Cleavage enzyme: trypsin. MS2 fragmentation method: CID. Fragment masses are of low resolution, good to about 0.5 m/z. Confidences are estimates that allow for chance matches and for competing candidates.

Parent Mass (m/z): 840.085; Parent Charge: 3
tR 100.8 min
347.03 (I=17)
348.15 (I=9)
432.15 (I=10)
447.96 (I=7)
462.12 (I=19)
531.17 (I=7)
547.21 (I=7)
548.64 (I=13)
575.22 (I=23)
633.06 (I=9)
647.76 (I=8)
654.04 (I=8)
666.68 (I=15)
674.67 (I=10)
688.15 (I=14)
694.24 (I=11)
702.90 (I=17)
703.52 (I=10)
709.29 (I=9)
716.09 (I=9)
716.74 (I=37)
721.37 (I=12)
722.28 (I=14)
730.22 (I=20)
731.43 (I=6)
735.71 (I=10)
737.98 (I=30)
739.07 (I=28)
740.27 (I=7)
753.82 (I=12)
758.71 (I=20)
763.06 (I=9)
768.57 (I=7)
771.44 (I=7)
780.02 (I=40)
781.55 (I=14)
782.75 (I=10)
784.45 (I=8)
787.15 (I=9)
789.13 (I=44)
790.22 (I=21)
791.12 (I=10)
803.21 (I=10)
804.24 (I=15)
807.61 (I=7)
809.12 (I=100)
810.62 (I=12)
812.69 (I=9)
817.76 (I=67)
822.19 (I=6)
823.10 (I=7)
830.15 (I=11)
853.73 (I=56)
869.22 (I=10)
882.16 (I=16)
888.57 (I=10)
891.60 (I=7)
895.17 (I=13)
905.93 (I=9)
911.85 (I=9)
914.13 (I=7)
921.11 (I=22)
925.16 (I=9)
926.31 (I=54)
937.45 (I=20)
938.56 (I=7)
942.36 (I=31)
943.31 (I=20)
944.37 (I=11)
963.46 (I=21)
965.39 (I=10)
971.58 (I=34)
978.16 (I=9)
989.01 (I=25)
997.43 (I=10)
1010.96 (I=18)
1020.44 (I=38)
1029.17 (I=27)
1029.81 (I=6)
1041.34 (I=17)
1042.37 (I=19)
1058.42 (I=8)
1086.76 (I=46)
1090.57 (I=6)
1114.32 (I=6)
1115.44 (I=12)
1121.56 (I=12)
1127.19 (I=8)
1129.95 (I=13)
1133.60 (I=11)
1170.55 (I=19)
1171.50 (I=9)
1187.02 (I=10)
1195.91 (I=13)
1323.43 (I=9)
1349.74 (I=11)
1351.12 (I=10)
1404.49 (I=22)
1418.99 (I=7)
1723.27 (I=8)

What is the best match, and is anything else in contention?
#1 KVNAEGTVDTVFSEVCTYLDSLK [99%]

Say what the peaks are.
y3 (347.03), y4 (462.12), y5 (575.22), y8 (942.36), y9 (1041.34), y10 (1170.55), y12 (1404.49), y12²⁺ (702.90), y14²⁺ (803.21), y18²⁺ (989.01), y22²⁺ (1195.91), b9 (914.13), b11 (1114.32), b13²⁺ (674.67), b15²⁺ (789.13), b19²⁺ (1029.17), b20²⁺ (1086.76), b21²⁺ (1129.95), y7-NH3 (822.19), b10-H2O (997.43), b15-H2O²⁺ (780.02), b18-H2O²⁺ (963.46), a8 (771.44), b19-NH3²⁺ or b19-H2O²⁺ (1020.44), y8 13C (943.31), y10 13C (1171.50)